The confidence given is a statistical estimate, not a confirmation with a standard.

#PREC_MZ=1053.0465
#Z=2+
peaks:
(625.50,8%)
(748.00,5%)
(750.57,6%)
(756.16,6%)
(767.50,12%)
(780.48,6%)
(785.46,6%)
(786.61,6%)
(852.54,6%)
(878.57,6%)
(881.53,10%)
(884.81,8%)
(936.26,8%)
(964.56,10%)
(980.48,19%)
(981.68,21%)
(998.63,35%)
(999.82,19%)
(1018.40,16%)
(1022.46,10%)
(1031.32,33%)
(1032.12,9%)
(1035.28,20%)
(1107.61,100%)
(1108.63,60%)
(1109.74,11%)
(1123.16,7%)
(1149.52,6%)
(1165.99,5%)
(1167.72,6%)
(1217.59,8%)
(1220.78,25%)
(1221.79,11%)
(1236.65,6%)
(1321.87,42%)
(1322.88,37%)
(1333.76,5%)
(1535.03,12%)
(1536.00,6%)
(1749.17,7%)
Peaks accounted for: 881.53 is y9+; 1107.61 is y11+ +PE; 1220.78 is y12+ +L; 1321.87 is y13+ +T; 1535.03 is y15+ +NV; 1749.17 is y17+ +DV; 998.63 is b10+; 767.50 is b8-NH3+; 980.48 is b10-H2O+; 981.68 is b10-NH3+; 999.82 is b10+ isotope; 1108.63 is y11+ isotope; 1221.79 is y12+ isotope; 1322.88 is y13+ isotope; 1536.00 is y15+ isotope
Plausible peptides:
1) GEGLDVNVTLPEGDISISGPK(+8) | 0.90
Elemental formula: C84[13C]6H149N21[15N]2O34; Calculated monoisotopic mass: 2104.0779 Da; Explained intensity: 65%; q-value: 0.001; From protein: AHNAK nucleoprotein (Ahnak, E9Q616); Residues: 644-664; Protein's organism: Mus musculus; Measured neutral mass: 2104.078 Da

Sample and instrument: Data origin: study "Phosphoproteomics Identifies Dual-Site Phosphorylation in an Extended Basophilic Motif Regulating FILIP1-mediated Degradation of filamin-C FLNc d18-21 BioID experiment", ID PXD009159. Sample species: Mus musculus. Triple SILAC C2 myotubes with electrical pulse stimulation for 4 h, 50 µM biotin for 24 h, lysates mixed 1:1:1, streptavidin bead capture, on-bead trypsin digestion, nano-RPLC C18 on LTQ Orbitrap Elite with CID. Experimental condition: strain: C2; material: myotubes; treatment: electrical pulse stimulation 4 h; time: differentiation day 4; extract: streptavidin pull-down of biotinylated proteins; mixed conditions: BirA* control, BirA*-FLNc d18-21 with biotin, BirA*-FLNc d18-21 without biotin. The protein sample was treated with trypsin for digestion. What were the spectra measured on? LTQ Orbitrap Elite. Fragment tolerance: 0.5 m/z.